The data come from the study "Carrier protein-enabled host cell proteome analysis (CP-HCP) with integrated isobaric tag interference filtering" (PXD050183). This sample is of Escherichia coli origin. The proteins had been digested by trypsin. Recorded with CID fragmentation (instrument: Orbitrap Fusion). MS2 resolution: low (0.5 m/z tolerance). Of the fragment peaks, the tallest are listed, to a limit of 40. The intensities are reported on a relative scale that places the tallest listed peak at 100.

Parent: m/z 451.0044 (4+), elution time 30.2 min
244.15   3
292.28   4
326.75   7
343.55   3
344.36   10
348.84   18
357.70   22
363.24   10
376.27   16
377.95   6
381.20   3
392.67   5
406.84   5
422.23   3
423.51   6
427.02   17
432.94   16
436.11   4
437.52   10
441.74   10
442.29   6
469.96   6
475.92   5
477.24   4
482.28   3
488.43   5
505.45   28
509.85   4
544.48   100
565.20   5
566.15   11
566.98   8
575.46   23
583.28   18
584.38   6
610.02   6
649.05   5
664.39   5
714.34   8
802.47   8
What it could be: {"RVPETMPPQLFEK(+229.16)": 0.99}
Modifications: a TMT 6/10/11-plex tag on K13
Error: +4.3 ppm
Cleavages seen: 6 of 12
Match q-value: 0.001
Protein: NAD(P)H dehydrogenase (quinone) (wrbA, P0A8G6)
Position in protein: 38-50
Precursor neutral mass: 1799.988 Da
Interpreted peaks:
- y1, 376.27
- y2, 505.45
- y7²⁺, 544.48
- y8²⁺, 610.02
- b4, 482.28
- b5, 583.28
- b6, 714.34
- b6²⁺, 357.70
- b10²⁺, 575.46
- b11²⁺, 649.05
- b6-H2O²⁺, 348.84
- b5-NH3 or b10-H2O²⁺, 566.15
- b5 M+1, 584.38